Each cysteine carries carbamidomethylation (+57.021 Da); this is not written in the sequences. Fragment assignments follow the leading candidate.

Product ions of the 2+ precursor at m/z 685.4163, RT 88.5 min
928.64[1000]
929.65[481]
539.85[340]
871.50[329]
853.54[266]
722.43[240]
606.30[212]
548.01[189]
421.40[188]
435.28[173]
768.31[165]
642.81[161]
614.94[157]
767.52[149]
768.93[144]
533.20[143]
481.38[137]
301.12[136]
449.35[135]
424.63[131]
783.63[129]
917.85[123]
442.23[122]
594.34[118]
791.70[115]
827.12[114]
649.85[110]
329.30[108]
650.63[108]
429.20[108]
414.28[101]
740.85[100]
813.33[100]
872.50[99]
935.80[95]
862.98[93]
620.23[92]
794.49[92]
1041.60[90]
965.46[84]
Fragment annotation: 301.12 -> a4, 329.30 -> b4, 414.28 -> a5, 435.28 -> y3, 442.23 -> b5, 481.38 -> b6-H2O, 606.30 -> y11^2+, 649.85 -> y12^2+, 871.50 -> y7, 872.50 -> y7 iso1, 928.64 -> y8, 929.65 -> y8 iso1, 1041.60 -> y9
ID: ASGLIGPLIICKK
Confidence: 99%
Modifications: only the fixed ones
Molecular formula: C62H112N16O16S
Share of listed intensity explained: 44%
Organism: Homo sapiens
Specificity: one end was not made by the enzyme
Order not fixed by the main ion series: G3-L4, P7-I10, C11-K13

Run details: This sample is of Homo sapiens origin. Plasma proteomics of human participants challenged with wild-type toxigenic or toxin-negative Salmonella Typhi, compared with uninfected baseline samples. The study asks which host proteins are released in response to typhoid toxin during bacteraemia. Protease: trypsin. Measured on LTQ Orbitrap Elite (CID). Fragments were measured at unit resolution, so match them within 0.5 m/z.